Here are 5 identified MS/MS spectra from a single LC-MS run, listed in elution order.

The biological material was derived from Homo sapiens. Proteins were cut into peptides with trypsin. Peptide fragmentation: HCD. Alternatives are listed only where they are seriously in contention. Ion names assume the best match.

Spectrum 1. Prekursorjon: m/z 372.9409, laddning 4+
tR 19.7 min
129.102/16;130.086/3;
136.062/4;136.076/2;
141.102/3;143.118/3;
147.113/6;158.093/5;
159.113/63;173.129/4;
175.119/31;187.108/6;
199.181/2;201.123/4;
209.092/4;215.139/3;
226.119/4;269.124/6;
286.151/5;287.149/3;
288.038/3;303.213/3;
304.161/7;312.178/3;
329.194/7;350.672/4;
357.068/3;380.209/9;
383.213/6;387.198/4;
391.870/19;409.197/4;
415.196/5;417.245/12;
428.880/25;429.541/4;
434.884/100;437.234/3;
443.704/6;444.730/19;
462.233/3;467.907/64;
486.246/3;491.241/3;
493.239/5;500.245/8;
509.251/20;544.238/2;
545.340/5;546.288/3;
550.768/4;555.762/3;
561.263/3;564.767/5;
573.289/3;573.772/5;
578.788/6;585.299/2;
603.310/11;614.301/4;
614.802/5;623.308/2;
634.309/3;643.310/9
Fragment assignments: 158.093 [y1-NH3] | 159.113 [a2] | 175.119 [y1] | 187.108 [b2] | 286.151 [y2-H2O] | 304.161 [y2] | 380.209 [y6++] | 391.870 [y9+++] | 415.196 [int(ERE)] | 417.245 [y3] | 434.884 [y10+++] | 444.730 [y7++] | 467.907 [y11+++] | 500.245 [y8-H2O++] | 509.251 [y8++] | 544.238 [int(EREE)] | 546.288 [y4] | 578.788 [y9-NH3++] | 585.299 [y5-H2O] | 603.310 [y5] | 643.310 [y10-NH3++]
Top hit: SVEREERGELER
How sure: very high, 99%
Elemental formula: C59H101N21O24 | Calculated monoisotopic mass: 1487.7328 Da | Source protein: Utrophin (UTRN, P46939) | Taxon: Homo sapiens | Observed mass: 1487.734 Da

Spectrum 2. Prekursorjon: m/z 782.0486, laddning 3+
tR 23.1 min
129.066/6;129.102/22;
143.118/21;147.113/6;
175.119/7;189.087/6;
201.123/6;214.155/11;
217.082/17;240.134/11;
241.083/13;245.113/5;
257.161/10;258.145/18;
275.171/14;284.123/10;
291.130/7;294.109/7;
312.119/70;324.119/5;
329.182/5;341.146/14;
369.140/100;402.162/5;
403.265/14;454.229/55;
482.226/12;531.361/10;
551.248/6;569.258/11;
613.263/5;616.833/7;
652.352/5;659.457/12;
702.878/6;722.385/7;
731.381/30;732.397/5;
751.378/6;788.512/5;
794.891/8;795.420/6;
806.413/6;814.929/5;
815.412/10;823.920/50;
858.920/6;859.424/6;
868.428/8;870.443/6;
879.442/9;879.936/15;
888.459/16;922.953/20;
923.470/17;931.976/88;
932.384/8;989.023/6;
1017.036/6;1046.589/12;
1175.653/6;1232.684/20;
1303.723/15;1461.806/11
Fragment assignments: 129.066 [int(AG)] | 129.102 [y1-H2O] | 147.113 [y1] | 189.087 [int(SE-CO)] | 201.123 [int(IS)] | 217.082 [int(SE)] | 241.083 [b2] | 257.161 [y2-H2O] | 258.145 [y2-NH3] | 275.171 [y2] | 284.123 [a3] | 294.109 [b3-H2O] | 312.119 [b3] | 329.182 [int(AGIS)] | 341.146 [a4] | 369.140 [b4] | 402.162 [int(SEGQ)] | 403.265 [y3] | 454.229 [a5] | 482.226 [b5] | 531.361 [y4] | 551.248 [b6-H2O] | 569.258 [b6] | 616.833 [y10++] | 652.352 [y11++] | 659.457 [y5] | 702.878 [y12++] | 722.385 [y13-H2O++] | 731.381 [y13++] | 788.512 [y6] | 795.420 [y14++] | 814.929 [y15-H2O++] | 815.412 [y15-NH3++] | 823.920 [y15++] | 879.442 [y16-H2O++] | 879.936 [y16-NH3++] | 888.459 [y16++] | 922.953 [y17-H2O++] | 931.976 [y17++] | 1046.589 [y8]
Top hit: (-17.03)-QEAGISEGQGTAGEEEEKKKQK
How sure: very high, 99%
Elemental formula: C96H158N28O40 | Calculated monoisotopic mass: 2343.1190 Da | Source protein: Density-regulated protein (DENR, O43583) | Taxon: Homo sapiens | Observed mass: 2343.124 Da

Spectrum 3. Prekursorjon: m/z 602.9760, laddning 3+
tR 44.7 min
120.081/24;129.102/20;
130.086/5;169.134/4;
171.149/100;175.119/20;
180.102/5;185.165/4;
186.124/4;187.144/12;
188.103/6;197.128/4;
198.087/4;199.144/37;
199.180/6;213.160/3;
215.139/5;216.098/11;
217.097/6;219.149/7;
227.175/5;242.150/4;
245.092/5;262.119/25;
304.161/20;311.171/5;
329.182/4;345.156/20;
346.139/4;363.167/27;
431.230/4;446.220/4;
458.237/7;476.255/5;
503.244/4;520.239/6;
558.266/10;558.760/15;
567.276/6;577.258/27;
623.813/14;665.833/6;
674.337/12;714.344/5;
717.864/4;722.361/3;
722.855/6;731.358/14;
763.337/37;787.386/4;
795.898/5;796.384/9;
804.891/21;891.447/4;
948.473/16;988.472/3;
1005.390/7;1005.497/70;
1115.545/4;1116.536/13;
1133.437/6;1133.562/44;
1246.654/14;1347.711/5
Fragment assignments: 120.081 [imm. F] | 171.149 [a2] | 175.119 [y1] | 186.124 [int(GK)] | 187.144 [int(TL-CO)] | 188.103 [int(NT-CO)] | 197.128 [int(TL-H2O)] | 198.087 [int(NT-H2O)] | 199.144 [b2] | 215.139 [int(TL)] | 216.098 [int(NT)] | 242.150 [int(LQ)] | 262.119 [int(FN)] | 304.161 [y2] | 311.171 [int(NTL-H2O)] | 329.182 [int(NTL)] | 345.156 [int(FNT-H2O)] | 363.167 [int(FNT)] | 446.220 [y7++] | 503.244 [y9++] | 520.239 [y4] | 558.266 [y10-H2O++] | 558.760 [y10-NH3++] | 567.276 [y10++] | 577.258 [y5] | 623.813 [y11++] | 674.337 [y12++] | 731.358 [y13++] | 763.337 [y6] | 796.384 [y14-NH3++] | 804.891 [y14++]
Top hit: VVFNTLQGGKWGSEER
How sure: very high, 99%
Elemental formula: C80H123N23O25 | Calculated monoisotopic mass: 1805.9060 Da | Source protein: Galectin-4 (LGALS4, P56470) | Taxon: Homo sapiens | Observed mass: 1805.906 Da

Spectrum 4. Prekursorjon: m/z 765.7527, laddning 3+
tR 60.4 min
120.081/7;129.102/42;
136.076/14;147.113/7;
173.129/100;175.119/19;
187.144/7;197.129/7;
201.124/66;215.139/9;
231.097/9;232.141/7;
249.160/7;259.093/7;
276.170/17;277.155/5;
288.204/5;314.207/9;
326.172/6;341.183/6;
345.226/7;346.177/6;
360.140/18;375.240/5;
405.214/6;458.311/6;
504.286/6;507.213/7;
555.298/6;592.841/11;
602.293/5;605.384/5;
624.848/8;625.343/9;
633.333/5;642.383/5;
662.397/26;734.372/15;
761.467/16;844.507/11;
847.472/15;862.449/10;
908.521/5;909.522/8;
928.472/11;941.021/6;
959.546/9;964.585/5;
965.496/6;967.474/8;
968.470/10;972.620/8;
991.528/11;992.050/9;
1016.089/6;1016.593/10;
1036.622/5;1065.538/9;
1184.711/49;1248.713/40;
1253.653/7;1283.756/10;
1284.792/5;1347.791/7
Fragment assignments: 120.081 [imm. F] | 173.129 [a2] | 175.119 [y1] | 201.124 [b2] | 232.141 [y2] | 314.207 [b3] | 341.183 [int(PDK)] | 345.226 [y3] | 360.140 [int(TEE)] | 375.240 [int(FKV)] | 405.214 [int(EFK)] | 458.311 [y4] | 504.286 [int(EFKV)] | 507.213 [int(TEEF)] | 592.841 [y11-CH4SO++] | 605.384 [y5] | 624.848 [y11++] | 662.397 [y6] | 761.467 [y7] | 844.507 [y8-CH4SO] | 991.528 [y17++] | 1283.756 [y12-CH4SO]
Top hit: TVITEEFKVPDKM(+15.99)VGFIIGR
How sure: very high, 99%
Elemental formula: C105H171N25O30S | Calculated monoisotopic mass: 2294.2344 Da | Source protein: Far upstream element-binding protein 3 (FUBP3, Q96I24) | Taxon: Homo sapiens | Observed mass: 2294.236 Da

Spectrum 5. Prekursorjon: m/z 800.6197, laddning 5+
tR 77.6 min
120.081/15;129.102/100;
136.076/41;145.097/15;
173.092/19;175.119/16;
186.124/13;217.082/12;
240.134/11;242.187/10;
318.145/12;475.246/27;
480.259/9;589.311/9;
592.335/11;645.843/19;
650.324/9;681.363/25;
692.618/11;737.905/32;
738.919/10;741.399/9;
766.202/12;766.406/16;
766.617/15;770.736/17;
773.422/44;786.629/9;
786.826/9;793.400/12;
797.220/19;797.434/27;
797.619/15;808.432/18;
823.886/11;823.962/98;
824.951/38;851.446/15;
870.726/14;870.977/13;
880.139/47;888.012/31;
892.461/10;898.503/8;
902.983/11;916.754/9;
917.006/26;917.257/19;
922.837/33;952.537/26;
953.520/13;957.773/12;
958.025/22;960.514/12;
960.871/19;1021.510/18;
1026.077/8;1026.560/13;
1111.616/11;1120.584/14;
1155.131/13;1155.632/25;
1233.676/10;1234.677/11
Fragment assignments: 120.081 [imm. F] | 136.076 [imm. Y] | 145.097 [a2] | 173.092 [b2] | 175.119 [y1] | 318.145 [b3-H2O] | 475.246 [y8++] | 480.259 [y4] | 589.311 [y10++] | 592.335 [y16+++] | 645.843 [y11++] | 650.324 [b6] | 681.363 [b12++] | 737.905 [y13++] | 741.399 [y20+++] | 766.202 [y34^5] | 766.406 [y34^5 isotope] | 773.422 [y14++] | 797.220 [precursor-NH3^5] | 823.962 [y15++] | 880.139 [b24+++] | 960.514 [y26+++]
Top hit: ATYGKELEEVLKSELSGNFEKTALALLDRPSEYAAR
How sure: high, 90%
Elemental formula: C177H284N46O59 | Calculated monoisotopic mass: 3998.0637 Da | Source protein: Annexin A13 (ANXA13, P27216) | Taxon: Homo sapiens | Observed mass: 3998.062 Da